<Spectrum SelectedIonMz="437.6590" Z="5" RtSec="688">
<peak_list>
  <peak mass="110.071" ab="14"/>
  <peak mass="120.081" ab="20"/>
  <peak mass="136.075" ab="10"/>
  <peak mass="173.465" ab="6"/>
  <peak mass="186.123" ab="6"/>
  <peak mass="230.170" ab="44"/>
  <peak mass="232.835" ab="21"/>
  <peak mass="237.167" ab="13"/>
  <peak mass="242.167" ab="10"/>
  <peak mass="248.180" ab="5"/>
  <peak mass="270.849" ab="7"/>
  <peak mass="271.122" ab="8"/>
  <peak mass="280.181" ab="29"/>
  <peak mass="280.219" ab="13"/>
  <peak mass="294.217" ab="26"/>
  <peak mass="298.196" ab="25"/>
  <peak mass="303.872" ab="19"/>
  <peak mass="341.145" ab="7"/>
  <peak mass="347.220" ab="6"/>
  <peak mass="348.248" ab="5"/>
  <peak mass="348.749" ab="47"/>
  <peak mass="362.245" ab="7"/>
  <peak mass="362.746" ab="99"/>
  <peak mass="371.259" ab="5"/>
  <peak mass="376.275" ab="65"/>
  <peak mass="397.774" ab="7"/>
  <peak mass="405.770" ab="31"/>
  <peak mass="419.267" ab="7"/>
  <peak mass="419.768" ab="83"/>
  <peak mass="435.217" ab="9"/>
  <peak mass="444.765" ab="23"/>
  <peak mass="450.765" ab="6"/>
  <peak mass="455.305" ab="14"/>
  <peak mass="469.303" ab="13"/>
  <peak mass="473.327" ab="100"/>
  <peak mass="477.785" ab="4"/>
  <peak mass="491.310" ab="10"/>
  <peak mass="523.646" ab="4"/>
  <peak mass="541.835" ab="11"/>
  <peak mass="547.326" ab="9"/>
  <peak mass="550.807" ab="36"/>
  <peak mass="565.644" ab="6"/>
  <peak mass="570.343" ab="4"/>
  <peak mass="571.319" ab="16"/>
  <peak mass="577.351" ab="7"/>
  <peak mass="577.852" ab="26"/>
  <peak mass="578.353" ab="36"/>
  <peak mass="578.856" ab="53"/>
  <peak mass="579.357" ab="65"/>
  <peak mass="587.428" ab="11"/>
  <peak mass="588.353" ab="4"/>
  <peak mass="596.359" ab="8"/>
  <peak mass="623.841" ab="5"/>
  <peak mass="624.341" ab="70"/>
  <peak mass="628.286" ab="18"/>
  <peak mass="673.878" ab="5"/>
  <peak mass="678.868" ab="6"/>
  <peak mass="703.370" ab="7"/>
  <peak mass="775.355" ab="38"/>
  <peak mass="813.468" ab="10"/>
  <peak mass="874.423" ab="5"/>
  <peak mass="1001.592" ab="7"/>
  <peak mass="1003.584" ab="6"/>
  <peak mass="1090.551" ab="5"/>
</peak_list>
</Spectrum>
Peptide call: [TMT6plex]-K[TMT6plex]HNVFMRPQDPK[TMT6plex]
Certainty: high
Close rivals: none
Modified residues: a TMT 6/10/11-plex tag on the N-terminus, a TMT 6/10/11-plex tag on K1 and a TMT 6/10/11-plex tag on K12 | Theoretical neutral mass: 2183.2606 Da | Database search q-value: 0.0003
Annotation:
mz,ion
376.275,y1 +K[TMT6plex]
473.327,y2 +P
237.167,y2++
588.353,y3 +D
813.468,y5 +PQ
550.807,y7++ +MR
624.341,y8++ +F
673.878,y9++ +V
587.428,b1 +[TMT6plex]-K[TMT6plex]
294.217,b1++
362.746,b2++ +H
242.167,b2+++
419.768,b3++ +N
280.181,b3+++
469.303,b4++ +V
571.319,b10+++
570.343,y3-H2O
341.145,internal PQD
435.217,internal FMR
110.071,imm(H)
120.081,imm(F)
230.170,cleaved tag

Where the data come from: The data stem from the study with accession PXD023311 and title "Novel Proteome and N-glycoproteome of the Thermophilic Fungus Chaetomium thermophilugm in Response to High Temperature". The sample was sourced from Thermochaetoides thermophila. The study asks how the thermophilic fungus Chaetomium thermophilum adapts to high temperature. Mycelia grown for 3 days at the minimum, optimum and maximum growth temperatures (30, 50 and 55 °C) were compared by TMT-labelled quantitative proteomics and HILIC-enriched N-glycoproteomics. Recorded for this sample: strain: CGMCC 3.17990; material: mycelium; medium: CCM medium; time: 3 days growth; temperature: 30, 50 and 55 °C mixed in one TMT set; fraction: 13. Enzyme used for proteolysis: trypsin. The instrument in this experiment was Q Exactive Plus; ions were fragmented by HCD.